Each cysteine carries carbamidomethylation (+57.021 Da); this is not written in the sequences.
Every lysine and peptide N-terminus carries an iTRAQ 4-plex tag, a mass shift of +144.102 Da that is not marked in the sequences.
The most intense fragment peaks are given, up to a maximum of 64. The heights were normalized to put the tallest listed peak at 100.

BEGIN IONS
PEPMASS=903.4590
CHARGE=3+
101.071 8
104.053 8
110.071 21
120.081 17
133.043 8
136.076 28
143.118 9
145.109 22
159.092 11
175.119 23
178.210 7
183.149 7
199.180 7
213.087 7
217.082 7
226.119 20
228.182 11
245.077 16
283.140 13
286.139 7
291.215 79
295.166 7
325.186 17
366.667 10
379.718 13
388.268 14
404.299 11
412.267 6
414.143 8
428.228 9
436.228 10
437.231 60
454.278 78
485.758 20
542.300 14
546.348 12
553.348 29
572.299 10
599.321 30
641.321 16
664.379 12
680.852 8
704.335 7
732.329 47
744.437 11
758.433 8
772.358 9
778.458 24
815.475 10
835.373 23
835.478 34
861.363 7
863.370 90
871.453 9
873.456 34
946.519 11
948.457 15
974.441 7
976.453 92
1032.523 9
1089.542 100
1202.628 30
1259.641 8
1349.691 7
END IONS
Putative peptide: PLGCCMILIGIDEEQGPQVYK, probability 0.99
Mods: only the fixed ones | Molecular formula: C113[13C]6H194N28[15N]2O35S3 | Calculated mass: 2707.3627 Da | Error: -2.8 ppm | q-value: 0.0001 | Protein: Proteasome subunit alpha type-6 (Psma6, Q9QUM9) | Position in protein: 133-153 | Precursor neutral mass: 2707.355 Da | Stretches of unproven order: P1-G3, I11-Q15, P17-Q18
Labelled peaks:
101.071 Imm-Q
104.053 Imm-M
133.043 Imm-C(cam)
136.076 Imm-Y
145.109 cleaved tag
217.082 int(DE-28)
226.119 int(PQ)
245.077 int(DE)
283.140 int(QGP)
286.139 int(GID)
291.215 y1
325.186 int(PQV)
412.267 b3
454.278 y2
553.348 y3
572.299 b4
664.379 y4-17
704.335 a5
732.329 b5
778.458 y5
835.373 a6
835.478 y6
863.370 b6
946.519 y7-17
948.457 a7
976.453 b7
1089.542 b8
1202.628 b9
1259.641 b10

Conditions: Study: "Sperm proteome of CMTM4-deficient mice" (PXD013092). The sample comes from Mus musculus. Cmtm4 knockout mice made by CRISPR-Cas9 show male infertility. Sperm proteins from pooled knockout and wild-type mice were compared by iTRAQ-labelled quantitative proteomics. Experimental condition: material: sperm; itraq mix: Cmtm4 knockout and wild type. The proteins underwent trypsin digestion. Instrument used: Q Exactive.